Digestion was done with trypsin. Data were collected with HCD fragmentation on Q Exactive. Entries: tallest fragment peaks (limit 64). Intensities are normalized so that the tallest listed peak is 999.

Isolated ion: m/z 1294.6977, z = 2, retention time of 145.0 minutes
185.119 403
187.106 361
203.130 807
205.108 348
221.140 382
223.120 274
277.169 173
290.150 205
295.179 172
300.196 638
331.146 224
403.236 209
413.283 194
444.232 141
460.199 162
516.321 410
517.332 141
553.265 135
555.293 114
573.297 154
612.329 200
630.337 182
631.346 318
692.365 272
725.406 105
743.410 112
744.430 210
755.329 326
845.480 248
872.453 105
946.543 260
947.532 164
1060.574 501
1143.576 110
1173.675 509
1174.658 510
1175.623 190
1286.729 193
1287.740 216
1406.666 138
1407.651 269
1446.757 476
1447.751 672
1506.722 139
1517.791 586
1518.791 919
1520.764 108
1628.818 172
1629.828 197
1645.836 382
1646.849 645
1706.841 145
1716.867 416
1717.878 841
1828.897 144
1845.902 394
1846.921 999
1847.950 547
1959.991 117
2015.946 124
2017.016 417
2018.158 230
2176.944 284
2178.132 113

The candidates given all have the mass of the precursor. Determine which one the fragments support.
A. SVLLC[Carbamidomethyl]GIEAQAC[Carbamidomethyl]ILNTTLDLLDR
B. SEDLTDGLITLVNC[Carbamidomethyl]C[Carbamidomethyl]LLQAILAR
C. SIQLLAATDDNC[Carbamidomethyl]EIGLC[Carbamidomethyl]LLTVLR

A, that is, SVLLC[Carbamidomethyl]GIEAQAC[Carbamidomethyl]ILNTTLDLLDR. Series b and y, matched ions: 20 for A, 0 for B and 2 for C.

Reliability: 99%
Peak assignments: 290.150 (y2), 403.236 (y3), 516.321 (y4), 631.346 (y5), 744.430 (y6), 845.480 (y7), 1060.574 (y9), 1286.729 (y11), 1446.757 (y12), 1517.791 (y13), 1645.836 (y14), 1716.867 (y15), 1845.902 (y16), 187.106 (b2), 300.196 (b3), 413.283 (b4), 573.297 (b5), 630.337 (b6), 743.410 (b7), 872.453 (b8), 1628.818 (y14-17), 1828.897 (y16-17), 555.293 (b5-18), 612.329 (b6-18), 725.406 (b7-18), 331.146 (internal-LC[Carbamidomethyl]G), 444.232 (internal-LLC[Carbamidomethyl]G), 1287.740 (y11+i), 1447.751 (y12+i), 1518.791 (y13+i), 1629.828 (y14-17+i), 1646.849 (y14+i), 1717.878 (y15+i)